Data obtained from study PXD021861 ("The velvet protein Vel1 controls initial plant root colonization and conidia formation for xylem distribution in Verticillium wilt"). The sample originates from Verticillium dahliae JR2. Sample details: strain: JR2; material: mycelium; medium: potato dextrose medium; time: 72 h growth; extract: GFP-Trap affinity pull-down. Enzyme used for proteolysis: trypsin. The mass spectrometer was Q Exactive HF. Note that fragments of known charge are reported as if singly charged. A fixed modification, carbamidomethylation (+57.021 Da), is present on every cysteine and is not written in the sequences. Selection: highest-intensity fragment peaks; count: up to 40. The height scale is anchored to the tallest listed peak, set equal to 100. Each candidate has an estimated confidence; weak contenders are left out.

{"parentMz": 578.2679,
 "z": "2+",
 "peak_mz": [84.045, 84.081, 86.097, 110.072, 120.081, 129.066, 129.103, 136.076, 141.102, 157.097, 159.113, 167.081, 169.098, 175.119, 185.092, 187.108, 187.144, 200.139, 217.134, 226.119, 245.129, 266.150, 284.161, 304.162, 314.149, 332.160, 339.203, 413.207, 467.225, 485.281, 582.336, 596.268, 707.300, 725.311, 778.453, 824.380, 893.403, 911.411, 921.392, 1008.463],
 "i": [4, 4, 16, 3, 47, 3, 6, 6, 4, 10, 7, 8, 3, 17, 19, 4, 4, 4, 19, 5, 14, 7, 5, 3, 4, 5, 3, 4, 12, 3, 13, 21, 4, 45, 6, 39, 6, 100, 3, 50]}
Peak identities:
- y1 +R, 175.119
- y2 +E, 304.162
- y3 +Y, 467.225
- y4 +E, 596.268
- y5 +E, 725.311
- y6 +V, 824.380
- y7 +S, 911.411
- y8 +P, 1008.463
- b2 +FP, 245.129
- b3 +S, 332.160
- y5-H2O, 707.300
- y7-H2O, 893.403
- b3-H2O, 314.149
- a2, 217.134
- int(PS-CO), 157.097
- int(SV-CO), 159.113
- int(PS-H2O), 167.081
- int(SV-H2O), 169.098
- int(PS), 185.092
- int(SV), 187.108
- int(PSV-H2O), 266.150
- int(PSV), 284.161
- int(PSVE), 413.207
- imm(E-H2O), 84.045
- imm(F), 120.081
- imm(Y), 136.076
Top candidate: FPSVEEYER
How sure: confident
Other possibilities: nothing close
Error: -2.7 ppm
Bond coverage: 8 of 8
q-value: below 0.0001
Precursor neutral mass: 1154.521 Da